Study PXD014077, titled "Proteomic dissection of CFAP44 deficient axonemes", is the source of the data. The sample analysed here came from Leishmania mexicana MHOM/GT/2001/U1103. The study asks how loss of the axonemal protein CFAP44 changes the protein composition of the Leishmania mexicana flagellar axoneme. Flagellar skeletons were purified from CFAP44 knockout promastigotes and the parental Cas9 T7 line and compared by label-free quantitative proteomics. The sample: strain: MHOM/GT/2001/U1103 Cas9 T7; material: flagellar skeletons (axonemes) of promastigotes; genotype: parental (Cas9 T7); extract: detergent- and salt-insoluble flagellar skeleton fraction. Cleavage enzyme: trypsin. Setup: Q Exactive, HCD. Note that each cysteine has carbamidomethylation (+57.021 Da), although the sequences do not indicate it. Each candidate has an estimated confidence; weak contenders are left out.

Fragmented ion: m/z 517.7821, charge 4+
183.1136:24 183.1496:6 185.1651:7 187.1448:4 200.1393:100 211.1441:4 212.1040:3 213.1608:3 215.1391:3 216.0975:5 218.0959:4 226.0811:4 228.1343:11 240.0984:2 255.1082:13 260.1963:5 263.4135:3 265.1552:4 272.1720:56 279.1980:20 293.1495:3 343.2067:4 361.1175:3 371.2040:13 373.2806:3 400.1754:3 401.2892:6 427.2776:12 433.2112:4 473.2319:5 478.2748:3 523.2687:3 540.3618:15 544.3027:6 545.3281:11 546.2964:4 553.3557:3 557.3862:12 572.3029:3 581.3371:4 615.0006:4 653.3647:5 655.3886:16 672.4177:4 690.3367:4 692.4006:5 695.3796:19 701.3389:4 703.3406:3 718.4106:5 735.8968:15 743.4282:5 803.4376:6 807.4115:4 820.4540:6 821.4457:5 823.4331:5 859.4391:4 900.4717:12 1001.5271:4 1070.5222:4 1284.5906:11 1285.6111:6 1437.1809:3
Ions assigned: {"200.1393": "a2", "279.1980": "y4++", "695.3796": "b6", "655.3886": "y5-NH3", "540.3618": "y4-NH3", "735.8968": "y12++", "371.2040": "int(VDR)", "900.4717": "y7-NH3", "557.3862": "y4", "427.2776": "y3-NH3", "228.1343": "b2", "185.1651": "int(IV-CO)", "183.1496": "int(PL-CO)", "1001.5271": "y8-NH3", "672.4177": "y5", "211.1441": "int(PL)", "690.3367": "b12-NH3++", "213.1608": "int(IV)", "361.1175": "int(NMD)"}
Best candidate: NIVDRPLNQTNMDLLRR
Confidence: good
Formula: C86H150N30O27S
Monoisotopic mass: 2067.1007 Da
Backbone bonds with an ion: 5 of 16
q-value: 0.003
Precursor neutral mass: 2067.099 Da
Likely co-fragmented peptide: TNQFGDLIK/2 at m/z 518.28, with b2 216.0975, y2 260.1963, y3 373.2806, y5 545.3281, y6 692.4006, y7 820.4540